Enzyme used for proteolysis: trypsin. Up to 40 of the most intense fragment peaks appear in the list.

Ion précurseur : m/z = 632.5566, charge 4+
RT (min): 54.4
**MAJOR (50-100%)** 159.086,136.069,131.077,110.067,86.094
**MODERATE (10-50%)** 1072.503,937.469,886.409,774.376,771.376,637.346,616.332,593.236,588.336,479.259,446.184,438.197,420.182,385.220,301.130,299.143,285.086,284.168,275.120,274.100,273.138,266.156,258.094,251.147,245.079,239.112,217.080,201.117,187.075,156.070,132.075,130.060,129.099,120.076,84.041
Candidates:
1) SADLLHHYYEIIWDEEQTHK - fairly confident
Chemical formula: C115H163N29O36
Mass error: +6.2 ppm
Bond coverage: 9 of 19
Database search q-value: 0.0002
Neutral mass: 2526.197 Da
Stretches of unproven order: S1-D3, L4-H6, Y9-I12, E15-Q17, H19-K20
Interpreted peaks: 86.09 Imm-L/I; 131.08 a(2); 274.10 b(3); 284.17 y(2); 385.22 y(3); 438.20 int. HHY; 593.24 int. HYYE; 637.35 b(6); 771.38 y(6); 774.38 b(7); 886.41 y(7); 937.47 b(8); 1072.50 y(8)